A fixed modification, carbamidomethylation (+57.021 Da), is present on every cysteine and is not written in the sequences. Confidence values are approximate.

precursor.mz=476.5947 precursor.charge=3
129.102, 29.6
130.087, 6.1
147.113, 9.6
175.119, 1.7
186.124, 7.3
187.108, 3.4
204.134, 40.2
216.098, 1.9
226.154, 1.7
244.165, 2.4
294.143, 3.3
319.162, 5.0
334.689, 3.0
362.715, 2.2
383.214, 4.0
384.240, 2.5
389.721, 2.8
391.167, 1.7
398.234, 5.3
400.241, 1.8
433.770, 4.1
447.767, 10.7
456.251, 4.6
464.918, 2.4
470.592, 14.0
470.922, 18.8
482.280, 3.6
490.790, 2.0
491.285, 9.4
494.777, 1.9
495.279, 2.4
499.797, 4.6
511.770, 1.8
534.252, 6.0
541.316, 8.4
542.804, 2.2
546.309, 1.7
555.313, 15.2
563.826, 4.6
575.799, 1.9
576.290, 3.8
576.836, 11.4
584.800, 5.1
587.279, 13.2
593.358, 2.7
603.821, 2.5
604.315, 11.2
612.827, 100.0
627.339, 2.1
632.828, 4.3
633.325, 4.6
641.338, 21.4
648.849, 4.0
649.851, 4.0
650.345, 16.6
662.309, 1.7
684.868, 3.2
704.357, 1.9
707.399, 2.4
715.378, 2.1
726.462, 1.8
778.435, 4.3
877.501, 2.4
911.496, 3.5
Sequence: RSRPLNAVSQDGK [high]
Chemical formula: C58H102N22O20
Precursor error: -1.3 ppm
Share of listed intensity explained: 74%
Bond coverage: 8 of 12
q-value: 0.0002
Residues whose order the peaks leave open: R1-R3, P4-N6
Annotation:
147.11: y1
204.13: y2
319.16: y3
534.25: y5
633.33: y6
704.36: y7
400.24: b3
362.72: b6++
398.23: b7++
447.77: b8++
491.29: b9++
555.31: b10++
612.83: b11++
641.34: b12++
129.10: y1-H2O
130.09: y1-NH3
186.12: y2-H2O
187.11: y2-NH3
627.34: y12-H2O++
383.21: b3-NH3
593.36: b5-NH3
707.40: b6-NH3
778.44: b7-NH3
389.72: b7-NH3++
877.50: b8-NH3
482.28: b9-H2O++
546.31: b10-H2O++
603.82: b11-H2O++
604.32: b11-NH3++
632.83: b12-NH3++
470.59: precursor-H2O+++
470.92: precursor-NH3+++
216.10: int SQ

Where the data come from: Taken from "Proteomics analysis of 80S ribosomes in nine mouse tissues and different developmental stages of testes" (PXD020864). The sample under study is from Mus musculus. Recorded for this sample: material: testis; time: 4 weeks postnatal; extract: 80S ribosome (monosome) proteins. Protein cleavage by trypsin. These are HCD spectra acquired on Orbitrap Fusion Lumos.